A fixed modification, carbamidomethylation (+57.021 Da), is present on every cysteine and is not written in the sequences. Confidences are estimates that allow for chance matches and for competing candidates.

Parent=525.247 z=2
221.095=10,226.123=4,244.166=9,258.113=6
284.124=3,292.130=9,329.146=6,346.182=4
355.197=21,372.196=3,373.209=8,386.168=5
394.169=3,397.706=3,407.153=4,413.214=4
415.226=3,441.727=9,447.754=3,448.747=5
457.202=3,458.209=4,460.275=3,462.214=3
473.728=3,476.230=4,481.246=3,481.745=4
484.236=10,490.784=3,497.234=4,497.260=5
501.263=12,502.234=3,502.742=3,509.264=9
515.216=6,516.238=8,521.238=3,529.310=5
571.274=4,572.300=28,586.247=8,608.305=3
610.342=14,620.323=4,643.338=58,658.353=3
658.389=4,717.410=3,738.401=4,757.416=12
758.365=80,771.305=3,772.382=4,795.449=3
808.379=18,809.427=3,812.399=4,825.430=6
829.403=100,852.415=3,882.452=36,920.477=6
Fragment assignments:
  244.166 y2+
  373.209 y3+
  501.263 y4+
  572.300 y5+
  643.338 y6+
  758.365 y7+
  829.403 y8+
  221.095 b2+
  292.130 b3+
  407.153 b4+
  355.197 y3-H2O+
  484.236 y4-NH3+
  516.238 parent-H2O++
  329.146 int. AQE
  386.168 int. DAAQ
Best candidate: GYADAAQEPK, 99%
Mods: none
Theoretical neutral mass: 1048.4825 Da
Explained intensity: 58%
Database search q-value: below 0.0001
Measured neutral mass: 1048.479 Da
Order not fixed by the main ion series: G1-Y2, P9-K10

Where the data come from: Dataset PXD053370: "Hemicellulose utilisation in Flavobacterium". The sample was taken from Flavobacterium sp. F52. Recorded for this sample: material: whole cells; medium: minimal A medium with glucose. Proteins were subjected to digestion with trypsin. Measurements were performed with Orbitrap Fusion as the instrument.